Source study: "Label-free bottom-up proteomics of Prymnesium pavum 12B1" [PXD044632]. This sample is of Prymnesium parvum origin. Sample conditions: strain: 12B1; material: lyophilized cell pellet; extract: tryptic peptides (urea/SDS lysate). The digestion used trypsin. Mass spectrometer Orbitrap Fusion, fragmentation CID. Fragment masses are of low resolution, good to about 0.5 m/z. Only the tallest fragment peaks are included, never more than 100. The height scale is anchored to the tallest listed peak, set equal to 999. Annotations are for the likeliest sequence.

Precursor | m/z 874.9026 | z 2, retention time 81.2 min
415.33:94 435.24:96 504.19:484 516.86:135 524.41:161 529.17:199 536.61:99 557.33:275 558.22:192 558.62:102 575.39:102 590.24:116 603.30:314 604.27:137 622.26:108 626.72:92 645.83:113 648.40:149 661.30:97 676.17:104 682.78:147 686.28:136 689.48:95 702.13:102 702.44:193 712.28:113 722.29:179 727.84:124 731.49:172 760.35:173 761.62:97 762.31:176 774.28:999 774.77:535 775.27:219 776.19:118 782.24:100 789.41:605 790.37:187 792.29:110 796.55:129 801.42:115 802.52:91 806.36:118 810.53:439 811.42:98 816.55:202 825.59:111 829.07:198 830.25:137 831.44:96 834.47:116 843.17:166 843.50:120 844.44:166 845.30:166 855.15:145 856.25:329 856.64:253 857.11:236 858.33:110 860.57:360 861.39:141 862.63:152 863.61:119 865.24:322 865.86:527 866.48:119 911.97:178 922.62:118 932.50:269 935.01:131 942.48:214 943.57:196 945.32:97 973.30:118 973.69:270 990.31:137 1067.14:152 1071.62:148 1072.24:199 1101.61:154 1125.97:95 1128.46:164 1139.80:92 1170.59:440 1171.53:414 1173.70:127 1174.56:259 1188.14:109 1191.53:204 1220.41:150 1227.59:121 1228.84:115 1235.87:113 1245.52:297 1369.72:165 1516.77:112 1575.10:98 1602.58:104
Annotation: y4 = 504.19, y5 = 603.30, y5 M+1 = 604.27, y6 = 702.44, y13^2 = 760.35, y7 = 789.41, y7 M+1 = 790.37, y8 = 860.57, y8 M+1 = 861.39, precursor-H2O^2 = 865.86, b8-H2O = 942.48, y10 = 1101.61, b10-H2O = 1128.46, b11-H2O = 1227.59, b11 = 1245.52
Best match: TQEC(cam)EQLASVVEEAR - 99%
Bond coverage: 7 of 14
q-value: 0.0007
Taxon: Prymnesium parvum
Residues whose order the peaks leave open: T1-Q2, E3-E5, Q6-L7, E12-R15